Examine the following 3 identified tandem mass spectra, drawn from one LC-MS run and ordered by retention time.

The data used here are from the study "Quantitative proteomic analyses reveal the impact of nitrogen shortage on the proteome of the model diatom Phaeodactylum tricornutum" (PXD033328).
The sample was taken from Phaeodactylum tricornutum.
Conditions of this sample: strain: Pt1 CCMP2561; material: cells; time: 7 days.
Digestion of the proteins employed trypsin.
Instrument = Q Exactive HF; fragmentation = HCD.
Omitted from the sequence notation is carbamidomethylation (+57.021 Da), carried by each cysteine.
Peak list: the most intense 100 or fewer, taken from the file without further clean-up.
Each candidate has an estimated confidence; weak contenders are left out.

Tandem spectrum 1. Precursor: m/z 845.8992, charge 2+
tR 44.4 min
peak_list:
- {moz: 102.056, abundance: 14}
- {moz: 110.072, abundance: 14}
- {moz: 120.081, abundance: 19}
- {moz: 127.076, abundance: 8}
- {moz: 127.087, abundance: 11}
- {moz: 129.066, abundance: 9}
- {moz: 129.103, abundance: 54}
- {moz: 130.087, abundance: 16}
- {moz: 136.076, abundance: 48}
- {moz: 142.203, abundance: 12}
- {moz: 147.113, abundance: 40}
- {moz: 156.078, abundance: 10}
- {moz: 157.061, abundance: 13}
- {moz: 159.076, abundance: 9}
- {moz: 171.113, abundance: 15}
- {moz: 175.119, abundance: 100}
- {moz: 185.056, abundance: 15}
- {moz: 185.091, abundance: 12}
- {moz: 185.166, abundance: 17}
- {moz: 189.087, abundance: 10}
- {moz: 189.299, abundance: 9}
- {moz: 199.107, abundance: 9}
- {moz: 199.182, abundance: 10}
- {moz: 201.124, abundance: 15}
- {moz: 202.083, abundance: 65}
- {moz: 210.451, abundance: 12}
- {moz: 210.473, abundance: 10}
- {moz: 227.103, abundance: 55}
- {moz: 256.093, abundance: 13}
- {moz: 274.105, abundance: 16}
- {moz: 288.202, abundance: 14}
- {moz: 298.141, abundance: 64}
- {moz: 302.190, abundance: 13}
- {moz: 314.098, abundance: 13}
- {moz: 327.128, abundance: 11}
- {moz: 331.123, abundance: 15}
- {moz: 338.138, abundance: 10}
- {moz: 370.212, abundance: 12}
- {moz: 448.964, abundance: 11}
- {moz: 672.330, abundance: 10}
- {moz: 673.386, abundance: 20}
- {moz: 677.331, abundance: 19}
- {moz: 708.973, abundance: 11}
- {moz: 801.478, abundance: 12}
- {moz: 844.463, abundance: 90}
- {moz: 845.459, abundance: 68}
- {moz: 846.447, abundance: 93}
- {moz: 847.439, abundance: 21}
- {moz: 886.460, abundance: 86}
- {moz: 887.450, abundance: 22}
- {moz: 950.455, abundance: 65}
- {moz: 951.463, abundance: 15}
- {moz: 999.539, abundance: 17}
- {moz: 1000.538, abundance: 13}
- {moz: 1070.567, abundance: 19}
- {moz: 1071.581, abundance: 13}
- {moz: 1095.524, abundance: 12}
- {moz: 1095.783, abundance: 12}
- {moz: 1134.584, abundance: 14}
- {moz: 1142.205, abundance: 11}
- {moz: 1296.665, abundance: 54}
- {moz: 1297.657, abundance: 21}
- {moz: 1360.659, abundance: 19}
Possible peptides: {"SNEPEAICLNQM(ox)IR": "firm"}
Interpreted peaks:
y1: 175.119
y7-CH4SO: 886.460
y7: 950.455
b2: 202.083
internal PEA: 298.141
y11-CH4SO: 1296.665
y11-CH4SO 13C: 1297.657
y5: 677.331
y11: 1360.659
y8-CH4SO: 999.539
b2-NH3: 185.056
y7 13C: 951.463
b3: 331.123
y2: 288.202
y9: 1134.584
immonium E: 102.056
y8-CH4SO 13C: 1000.538
b3-NH3: 314.098
y11-NH3 2+: 672.330

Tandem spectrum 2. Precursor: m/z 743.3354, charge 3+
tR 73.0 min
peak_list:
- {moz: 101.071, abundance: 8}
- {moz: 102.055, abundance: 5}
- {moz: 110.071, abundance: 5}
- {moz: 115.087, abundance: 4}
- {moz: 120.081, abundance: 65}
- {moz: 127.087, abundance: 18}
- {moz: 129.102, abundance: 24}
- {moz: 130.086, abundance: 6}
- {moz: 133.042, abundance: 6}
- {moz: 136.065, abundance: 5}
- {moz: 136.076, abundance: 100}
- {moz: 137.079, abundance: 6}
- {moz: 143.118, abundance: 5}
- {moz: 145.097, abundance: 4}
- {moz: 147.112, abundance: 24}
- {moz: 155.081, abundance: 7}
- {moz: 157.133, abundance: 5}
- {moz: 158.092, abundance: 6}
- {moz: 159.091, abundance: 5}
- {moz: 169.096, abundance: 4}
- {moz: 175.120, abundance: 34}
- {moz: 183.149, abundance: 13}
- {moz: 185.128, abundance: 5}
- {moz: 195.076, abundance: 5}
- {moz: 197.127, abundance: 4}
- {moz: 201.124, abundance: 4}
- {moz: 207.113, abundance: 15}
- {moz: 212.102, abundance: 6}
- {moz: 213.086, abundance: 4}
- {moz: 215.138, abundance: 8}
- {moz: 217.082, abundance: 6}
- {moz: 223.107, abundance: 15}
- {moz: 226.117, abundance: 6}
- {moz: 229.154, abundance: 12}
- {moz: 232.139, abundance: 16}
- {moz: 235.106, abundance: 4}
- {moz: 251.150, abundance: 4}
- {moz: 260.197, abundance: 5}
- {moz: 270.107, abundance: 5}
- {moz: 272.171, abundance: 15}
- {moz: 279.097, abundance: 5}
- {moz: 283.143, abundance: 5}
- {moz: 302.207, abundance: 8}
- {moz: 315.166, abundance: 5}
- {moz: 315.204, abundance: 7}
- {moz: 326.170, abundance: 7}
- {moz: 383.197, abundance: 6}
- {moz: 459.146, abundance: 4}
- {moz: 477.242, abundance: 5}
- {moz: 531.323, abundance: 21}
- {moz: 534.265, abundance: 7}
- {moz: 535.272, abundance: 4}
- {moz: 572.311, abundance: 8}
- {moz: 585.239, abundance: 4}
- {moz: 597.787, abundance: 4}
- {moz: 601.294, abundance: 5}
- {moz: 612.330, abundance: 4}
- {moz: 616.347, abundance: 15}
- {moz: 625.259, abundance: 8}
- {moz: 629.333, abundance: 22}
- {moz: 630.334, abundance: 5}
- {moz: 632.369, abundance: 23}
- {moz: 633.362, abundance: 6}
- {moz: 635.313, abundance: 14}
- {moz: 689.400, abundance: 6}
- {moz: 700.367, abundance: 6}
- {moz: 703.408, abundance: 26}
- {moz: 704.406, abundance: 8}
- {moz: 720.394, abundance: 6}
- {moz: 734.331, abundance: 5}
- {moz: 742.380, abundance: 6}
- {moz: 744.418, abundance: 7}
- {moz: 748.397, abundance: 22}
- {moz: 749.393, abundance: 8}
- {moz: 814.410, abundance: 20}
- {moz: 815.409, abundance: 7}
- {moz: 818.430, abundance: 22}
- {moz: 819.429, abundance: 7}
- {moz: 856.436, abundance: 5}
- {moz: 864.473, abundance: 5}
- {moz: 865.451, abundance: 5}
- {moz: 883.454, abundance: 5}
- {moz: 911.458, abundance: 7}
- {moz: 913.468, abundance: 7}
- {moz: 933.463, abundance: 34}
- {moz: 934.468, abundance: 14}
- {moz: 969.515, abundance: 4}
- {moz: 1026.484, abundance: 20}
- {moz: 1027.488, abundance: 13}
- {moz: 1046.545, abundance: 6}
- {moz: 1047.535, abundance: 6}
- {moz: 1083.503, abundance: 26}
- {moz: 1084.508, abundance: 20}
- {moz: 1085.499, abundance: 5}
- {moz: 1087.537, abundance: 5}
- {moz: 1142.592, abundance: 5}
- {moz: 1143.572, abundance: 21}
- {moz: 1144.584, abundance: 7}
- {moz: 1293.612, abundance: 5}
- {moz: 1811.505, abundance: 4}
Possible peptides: {"SFENFIDACCAVNAGTAQPR": "good"}
Interpreted peaks:
immonium F: 120.081
y1: 175.120
y6: 629.333
y8: 814.410
y2: 272.171
a2: 207.113
b5: 625.259
y5: 572.311
immonium Q: 101.071
y9: 913.468
y8 13C: 815.409
y7: 700.367
immonium C(cam): 133.042
y3-NH3: 383.197
y1-NH3: 158.092
y6 13C: 630.334
immonium E: 102.055
y6 2+: 315.166
b2: 235.106

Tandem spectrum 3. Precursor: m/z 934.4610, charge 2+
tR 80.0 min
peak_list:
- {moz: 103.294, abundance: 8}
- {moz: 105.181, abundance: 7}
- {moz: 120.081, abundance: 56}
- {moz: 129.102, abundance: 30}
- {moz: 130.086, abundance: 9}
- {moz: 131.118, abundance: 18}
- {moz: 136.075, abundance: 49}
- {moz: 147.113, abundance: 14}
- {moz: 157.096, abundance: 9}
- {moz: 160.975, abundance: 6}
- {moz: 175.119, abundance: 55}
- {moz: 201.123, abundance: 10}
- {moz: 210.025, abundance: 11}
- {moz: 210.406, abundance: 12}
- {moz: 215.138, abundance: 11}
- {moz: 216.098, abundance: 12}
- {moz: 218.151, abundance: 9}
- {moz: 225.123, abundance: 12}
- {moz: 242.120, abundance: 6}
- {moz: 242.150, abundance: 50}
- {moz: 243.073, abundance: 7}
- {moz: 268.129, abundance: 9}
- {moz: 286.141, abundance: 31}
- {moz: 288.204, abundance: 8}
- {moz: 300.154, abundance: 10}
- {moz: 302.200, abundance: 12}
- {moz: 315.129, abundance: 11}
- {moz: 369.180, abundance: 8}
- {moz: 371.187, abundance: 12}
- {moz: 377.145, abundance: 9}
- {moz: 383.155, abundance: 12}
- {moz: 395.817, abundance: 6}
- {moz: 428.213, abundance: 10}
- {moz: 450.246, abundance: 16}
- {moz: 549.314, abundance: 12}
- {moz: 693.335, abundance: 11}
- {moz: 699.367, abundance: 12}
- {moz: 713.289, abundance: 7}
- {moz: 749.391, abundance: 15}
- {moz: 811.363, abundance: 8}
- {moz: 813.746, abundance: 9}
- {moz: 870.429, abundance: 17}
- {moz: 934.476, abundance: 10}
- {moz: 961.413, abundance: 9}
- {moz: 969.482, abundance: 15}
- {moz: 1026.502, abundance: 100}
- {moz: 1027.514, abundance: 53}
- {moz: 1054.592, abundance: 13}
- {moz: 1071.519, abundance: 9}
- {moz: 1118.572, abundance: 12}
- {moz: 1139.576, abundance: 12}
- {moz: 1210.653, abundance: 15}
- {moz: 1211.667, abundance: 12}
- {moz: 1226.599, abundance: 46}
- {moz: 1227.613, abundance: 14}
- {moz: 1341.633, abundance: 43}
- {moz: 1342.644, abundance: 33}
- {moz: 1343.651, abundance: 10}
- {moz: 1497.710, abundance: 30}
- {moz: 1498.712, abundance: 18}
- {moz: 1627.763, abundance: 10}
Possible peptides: {"IQEGVDSLGGYAEVFQR": "firm"}
Interpreted peaks:
y9: 1026.502
immonium F: 120.081
y1: 175.119
y9 13C: 1027.514
b2: 242.150
immonium Y: 136.075
y11: 1226.599
y12: 1341.633
y12 13C: 1342.644
internal EGV: 286.141
internal GV-CO: 129.102
y14: 1497.710
y14 13C: 1498.712
y3: 450.246
y6: 749.391
y8: 969.482
b2-NH3: 225.123
y4: 549.314
y10: 1139.576
b3: 371.187
internal QEG: 315.129
y12 13C2: 1343.651
internal SL: 201.123
internal AEV: 300.154
b4: 428.213
internal GV: 157.096
internal EGV-H2O: 268.129